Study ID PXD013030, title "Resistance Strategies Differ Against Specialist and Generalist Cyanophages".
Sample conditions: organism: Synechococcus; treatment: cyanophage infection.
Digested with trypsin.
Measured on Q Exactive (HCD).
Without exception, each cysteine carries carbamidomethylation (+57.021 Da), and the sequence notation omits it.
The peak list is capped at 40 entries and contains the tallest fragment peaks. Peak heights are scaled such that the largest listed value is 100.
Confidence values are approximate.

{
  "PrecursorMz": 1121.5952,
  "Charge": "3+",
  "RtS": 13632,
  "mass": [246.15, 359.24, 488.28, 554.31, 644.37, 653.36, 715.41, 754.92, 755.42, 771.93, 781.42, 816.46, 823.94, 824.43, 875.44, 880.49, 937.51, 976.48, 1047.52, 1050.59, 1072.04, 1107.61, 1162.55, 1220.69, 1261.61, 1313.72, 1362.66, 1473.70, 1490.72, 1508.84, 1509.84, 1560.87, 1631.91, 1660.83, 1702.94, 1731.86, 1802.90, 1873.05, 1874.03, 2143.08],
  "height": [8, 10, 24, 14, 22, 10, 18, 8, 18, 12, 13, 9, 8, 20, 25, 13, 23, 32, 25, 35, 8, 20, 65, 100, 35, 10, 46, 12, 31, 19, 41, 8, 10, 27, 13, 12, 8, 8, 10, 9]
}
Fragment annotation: y2 246.15, y3 359.24, y4 488.28, y6 644.37, y7 715.41, y8 875.44, y9 976.48, y10 1047.52, y11 1162.55, y12 1261.61, y13 1362.66, y14 1490.72, y16 1660.83, y17 1731.86, y18 1802.90, y22 2143.08, y22^2+ 1072.04, b8 937.51, b9 1050.59, b10 1107.61, b10^2+ 554.31, b11 1220.69, b15 1560.87, b16 1631.91, b16^2+ 816.46, b17 1702.94, b18^2+ 880.49, b19 1873.05, y14-NH3 1473.70, b15-H2O^2+ 771.93
Proposed peptides:
1) RQPEALELIGLPATAAAGLQTVDATCAGVELAR [high]
Mods: only the fixed ones
Elemental formula: C144H244N42O48S
Precursor mass error: -0.8 ppm
Explained intensity: 81%
Cleavages seen: 20 of 32
Measured neutral mass: 3361.764 Da
Stretches of unproven order: R1-L8, P12-A15, G28-V29, A32-R33